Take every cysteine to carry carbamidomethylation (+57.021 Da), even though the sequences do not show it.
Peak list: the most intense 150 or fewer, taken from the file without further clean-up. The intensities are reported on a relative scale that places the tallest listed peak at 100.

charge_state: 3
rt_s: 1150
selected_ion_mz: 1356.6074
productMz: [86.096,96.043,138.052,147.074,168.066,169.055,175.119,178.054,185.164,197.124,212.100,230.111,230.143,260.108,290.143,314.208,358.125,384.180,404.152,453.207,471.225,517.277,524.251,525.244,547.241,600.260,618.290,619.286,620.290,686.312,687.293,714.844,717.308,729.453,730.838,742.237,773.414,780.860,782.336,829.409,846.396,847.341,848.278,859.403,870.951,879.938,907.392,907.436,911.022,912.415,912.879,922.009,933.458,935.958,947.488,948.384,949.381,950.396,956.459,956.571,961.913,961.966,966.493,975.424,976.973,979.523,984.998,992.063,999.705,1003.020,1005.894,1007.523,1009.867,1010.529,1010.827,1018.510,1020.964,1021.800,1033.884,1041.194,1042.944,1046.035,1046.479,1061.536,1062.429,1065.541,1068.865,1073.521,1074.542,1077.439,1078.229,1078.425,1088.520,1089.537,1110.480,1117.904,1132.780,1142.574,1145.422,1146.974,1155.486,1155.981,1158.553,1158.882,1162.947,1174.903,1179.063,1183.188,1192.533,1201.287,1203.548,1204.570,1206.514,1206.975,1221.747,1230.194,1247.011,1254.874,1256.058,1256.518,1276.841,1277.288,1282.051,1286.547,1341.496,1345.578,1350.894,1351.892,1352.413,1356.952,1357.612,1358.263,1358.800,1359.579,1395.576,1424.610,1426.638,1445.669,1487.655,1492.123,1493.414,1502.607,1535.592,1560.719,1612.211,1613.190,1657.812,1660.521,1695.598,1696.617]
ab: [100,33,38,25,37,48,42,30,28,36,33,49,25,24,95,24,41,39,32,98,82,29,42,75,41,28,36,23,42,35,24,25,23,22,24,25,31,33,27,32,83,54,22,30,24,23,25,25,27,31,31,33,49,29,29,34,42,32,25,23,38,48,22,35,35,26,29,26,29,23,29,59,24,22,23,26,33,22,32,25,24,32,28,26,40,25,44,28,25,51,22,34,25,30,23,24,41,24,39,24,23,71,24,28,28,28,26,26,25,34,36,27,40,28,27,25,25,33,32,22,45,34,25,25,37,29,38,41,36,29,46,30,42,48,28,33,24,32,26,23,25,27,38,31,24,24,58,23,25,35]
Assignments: 175.119 = y1, 290.143 = y2, 453.207 = y3, 524.251 = y4, 847.341 = y6, 948.384 = y7, 1077.439 = y8, 1535.592 = y12, 1695.598 = y13, 1155.486 = y19^2, 404.152 = b3, 618.290 = b5, 846.396 = b7, 1088.520 = b9, 1203.548 = b10, 1445.669 = b12, 1657.812 = b14, 829.409 = b14^2, 879.938 = b15^2, 1073.521 = b19^2, 1560.719 = b27^2, 1146.974 = y19-17^2, 1247.011 = y21-17^2, 1424.610 = y24-17^2, 1487.655 = b26-17^2, 314.208 = internal-IVT, 86.096 = L/I immonium
Assignment: KCDLTEVELDNQIVTATQSNLCDDDIETCYAYDR - 0.90
Precursor error: +7.0 ppm | Bond coverage: 18 of 33 | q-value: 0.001 | Source protein: Joining chain of multimeric IgA and IgM (JCHAIN, A0A8D0VP72) | Residues: 122-155 | Species: Sus scrofa | Precursor neutral mass: 4066.800 Da

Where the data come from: Sampled organism(s): Sus scrofa domesticus. Enzymatic digestion was performed using trypsin. Ions fragmented via CID.